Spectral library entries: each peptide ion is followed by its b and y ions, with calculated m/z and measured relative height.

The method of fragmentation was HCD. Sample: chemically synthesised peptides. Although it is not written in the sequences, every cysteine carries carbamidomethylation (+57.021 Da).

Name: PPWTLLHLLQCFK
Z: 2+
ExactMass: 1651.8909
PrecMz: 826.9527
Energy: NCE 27
# ProductMz,relative abundance,assignment
294.181,75,y2
381.192,66,b3
454.212,251,y3
582.270,145,y4
595.324,177,b5
600.350,136,b10++
680.366,366,b11++
695.354,150,y5
708.408,306,b6
729.900,349,y11++
753.900,164,b12++
778.426,1000,y12++
808.439,210,y6
845.467,158,b7
945.497,351,y7
958.551,146,b8
1058.582,204,y8
1071.635,212,b9
1171.666,76,y9
1199.693,152,b10
1272.713,165,y10
1359.724,69,b11
1458.793,76,y11
1555.845,46,y12
END

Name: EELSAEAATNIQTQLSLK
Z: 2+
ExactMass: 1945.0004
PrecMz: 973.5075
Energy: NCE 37
# ProductMz,relative abundance,assignment
147.113,389,y1
259.092,1000,b2
347.229,461,y3
372.177,337,b3
460.313,279,y4
817.478,367,y7
1145.652,311,y10
1216.690,254,y11
END

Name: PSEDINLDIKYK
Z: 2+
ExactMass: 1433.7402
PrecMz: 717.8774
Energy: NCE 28
# ProductMz,relative abundance,assignment
147.113,297,y1
185.092,465,b2
310.176,696,y2
314.135,240,b3
429.162,1000,b4
438.271,419,y3
447.258,11,y7++
503.800,29,y8++
542.246,342,b5
551.355,605,y4
561.314,53,y9++
625.835,245,y10++
644.825,208,b11++
656.289,158,b6
666.382,429,y5
669.351,607,y11++
769.373,158,b7
779.466,260,y6
884.400,493,b8
893.509,846,y7
997.484,202,b9
1006.593,417,y8
1121.620,433,y9
1125.579,158,b10
1250.663,440,y10
1288.642,97,b11
1337.695,566,y11
END

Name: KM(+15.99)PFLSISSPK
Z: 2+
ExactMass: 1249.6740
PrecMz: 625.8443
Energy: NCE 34
# ProductMz,relative abundance,assignment
147.113,33,y1
244.166,220,y2
276.138,199,b2
331.198,76,y3
418.230,106,y4
460.749,3,b8++
488.279,87,y9++
520.259,5,b4
531.314,51,y5
552.792,17,b10++
561.797,26,y10++
618.346,162,y6
633.343,8,b5
720.375,15,b6
731.430,129,y7
833.459,7,b7
878.498,89,y8
920.491,5,b8
975.551,1000,y9
1007.523,9,b9
1122.586,42,y10
END

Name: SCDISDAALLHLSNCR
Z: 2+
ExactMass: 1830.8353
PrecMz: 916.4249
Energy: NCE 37
# ProductMz,relative abundance,assignment
175.119,207,y1
248.070,463,b2
335.150,92,y2
363.097,1000,b3
449.193,79,y3
476.181,89,b4
536.225,402,y4
542.290,109,y9++
649.309,459,y5
786.368,714,y6
899.452,503,y7
1012.536,427,y8
1083.573,316,y9
1154.610,337,y10
1269.637,166,y11
1356.669,423,y12
END

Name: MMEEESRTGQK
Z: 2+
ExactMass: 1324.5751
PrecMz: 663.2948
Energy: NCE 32
# ProductMz,relative abundance,assignment
147.113,200,y1
263.088,518,b2
392.131,202,b3
532.254,418,y9++
597.775,553,y10++
676.374,321,y6
805.416,306,y7
934.459,570,y8
1063.501,1000,y9
END

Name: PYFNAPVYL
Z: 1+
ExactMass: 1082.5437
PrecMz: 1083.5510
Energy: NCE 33
# ProductMz,relative abundance,assignment
132.102,4,y1
261.123,1000,b2
295.165,482,y2
394.234,19,y3
408.192,457,b3
491.286,386,y4
522.235,664,b4
562.324,79,y5
593.272,734,b5
690.325,157,b6
789.393,51,b7
952.456,14,b8
END

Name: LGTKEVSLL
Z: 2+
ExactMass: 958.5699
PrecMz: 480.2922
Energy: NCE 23
# ProductMz,relative abundance,assignment
132.102,613,y1
171.113,70,b2
245.186,202,y2
272.160,14,b3
314.687,4,b6++
332.218,42,y3
358.203,46,b7++
395.239,9,y7++
400.255,6,b4
414.745,119,b8++
431.286,6,y4
529.298,24,b5
560.329,5,y5
628.366,153,b6
688.424,27,y6
715.398,618,b7
789.472,114,y7
828.483,1000,b8
846.493,184,y8
END

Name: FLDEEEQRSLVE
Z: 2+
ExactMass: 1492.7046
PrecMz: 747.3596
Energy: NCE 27
# ProductMz,relative abundance,assignment
148.060,215,y1
247.129,515,y2
261.160,359,b2
360.213,14,y3
376.187,265,b3
447.245,16,y4
505.229,95,b4
524.241,95,b8++
559.770,12,y9++
567.757,433,b9++
603.346,183,y5
617.283,40,y10++
624.299,160,b10++
634.272,70,b5
673.825,101,y11++
673.833,101,b11++
731.405,198,y6
763.314,32,b6
860.447,306,y7
891.373,39,b7
989.490,291,y8
1047.474,132,b8
1118.532,248,y9
1134.506,213,b9
1233.559,1000,y10
1247.590,675,b10
1346.643,156,y11
1346.659,156,b11
END

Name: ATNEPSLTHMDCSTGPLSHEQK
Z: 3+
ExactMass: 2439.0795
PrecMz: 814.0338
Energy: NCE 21
# ProductMz,relative abundance,assignment
147.113,30,y1
173.092,54,b2
287.135,54,b3
416.178,194,b4
622.290,43,y11++
838.442,36,y7
864.377,50,y15++
895.463,63,y8
996.511,22,y9
1012.962,1000,y18++
1083.465,45,b20++
1134.505,163,y20++
END